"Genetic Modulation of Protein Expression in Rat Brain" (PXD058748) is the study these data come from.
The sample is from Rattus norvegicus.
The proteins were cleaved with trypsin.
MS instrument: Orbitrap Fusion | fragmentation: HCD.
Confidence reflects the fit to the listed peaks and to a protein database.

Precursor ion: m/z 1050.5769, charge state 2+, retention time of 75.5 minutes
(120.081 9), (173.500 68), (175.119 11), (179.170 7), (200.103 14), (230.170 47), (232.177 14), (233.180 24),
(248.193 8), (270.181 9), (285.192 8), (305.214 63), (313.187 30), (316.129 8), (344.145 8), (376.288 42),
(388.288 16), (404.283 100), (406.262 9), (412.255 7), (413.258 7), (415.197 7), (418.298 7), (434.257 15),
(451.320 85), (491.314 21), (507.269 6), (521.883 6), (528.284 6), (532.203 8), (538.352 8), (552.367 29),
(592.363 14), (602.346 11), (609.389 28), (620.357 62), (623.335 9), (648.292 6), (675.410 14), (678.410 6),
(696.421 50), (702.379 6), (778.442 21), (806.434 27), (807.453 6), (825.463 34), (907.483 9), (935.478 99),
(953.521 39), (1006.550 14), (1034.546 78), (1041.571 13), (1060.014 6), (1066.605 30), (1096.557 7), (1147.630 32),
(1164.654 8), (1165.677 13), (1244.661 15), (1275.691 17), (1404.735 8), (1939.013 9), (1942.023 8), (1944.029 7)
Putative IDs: {"(+304.21)-VSEWEVIQESGTK(+304.21)": "99%"}
Mods: a TMTpro tag on the N-terminus and a TMTpro tag on K13 | Chemical formula: C81[13C]14H152N18[15N]4O30 | Calculated monoisotopic mass: 2099.1396 Da | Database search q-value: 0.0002 | Protein match: Ubiquitin carboxyl-terminal hydrolase (Usp13, A0ABK0M4U5) | Taxon: Rattus norvegicus | Observed mass: 2099.139 Da
Identified fragments: 305.214 tag ion | 316.129 EW internal | 376.288 a1 | 404.283 b1 | 415.197 WEV internal | 451.320 y1 | 491.314 b2 | 528.284 WEVI internal | 532.203 SEWE internal | 552.367 y2 | 592.363 a3 | 602.346 b3-H2O | 609.389 y3 | 620.357 b3 | 678.410 y4-H2O | 696.421 y4 | 778.442 a4 | 806.434 b4 | 807.453 y5-H2O | 825.463 y5 | 907.483 a5 | 935.478 b5 | 953.521 y6 | 1006.550 a6 | 1034.546 b6 | 1041.571 p-H2O++ | 1066.605 y7 | 1147.630 b7 | 1165.677 y8 | 1275.691 b8 | 1404.735 b9